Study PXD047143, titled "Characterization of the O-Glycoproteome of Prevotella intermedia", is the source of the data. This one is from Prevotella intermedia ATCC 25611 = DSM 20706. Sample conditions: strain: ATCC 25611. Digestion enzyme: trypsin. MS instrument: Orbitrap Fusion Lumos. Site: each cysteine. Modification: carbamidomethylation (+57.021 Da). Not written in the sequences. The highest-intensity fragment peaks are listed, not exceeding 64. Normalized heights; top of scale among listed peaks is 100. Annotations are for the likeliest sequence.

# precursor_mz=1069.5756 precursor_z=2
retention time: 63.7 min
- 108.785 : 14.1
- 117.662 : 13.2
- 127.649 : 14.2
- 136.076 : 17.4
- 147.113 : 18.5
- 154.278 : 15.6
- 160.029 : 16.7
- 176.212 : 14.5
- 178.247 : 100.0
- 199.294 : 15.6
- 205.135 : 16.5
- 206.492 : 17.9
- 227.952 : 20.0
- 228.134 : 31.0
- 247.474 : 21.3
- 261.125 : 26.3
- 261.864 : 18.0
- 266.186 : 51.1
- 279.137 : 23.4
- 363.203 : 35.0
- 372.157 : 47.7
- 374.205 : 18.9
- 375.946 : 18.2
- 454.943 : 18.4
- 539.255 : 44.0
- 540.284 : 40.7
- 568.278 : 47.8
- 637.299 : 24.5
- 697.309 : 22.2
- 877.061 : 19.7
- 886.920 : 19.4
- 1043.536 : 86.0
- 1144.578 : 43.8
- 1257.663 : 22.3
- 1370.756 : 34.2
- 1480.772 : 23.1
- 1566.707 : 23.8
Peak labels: [(147.113, "y1"), (1043.536, "y10"), (1144.578, "y11"), (1257.663, "y12"), (1370.756, "y13"), (372.157, "b3"), (568.278, "b5"), (637.299, "b6-H2O"), (540.284, "a5"), (136.076, "imm Y")]
Proposed sequence: [Gln->pyro-Glu]-QYPPVSIILTPNDDALALSK
Posterior probability: 0.90
Formula: C98H156N22O31 | Precursor error: +2.8 ppm | Explained intensity: 36% | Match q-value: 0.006 | Precursor neutral mass: 2137.137 Da | Stretches of unproven order: Q1-P3, P4-V5, S6-I7, P11-S19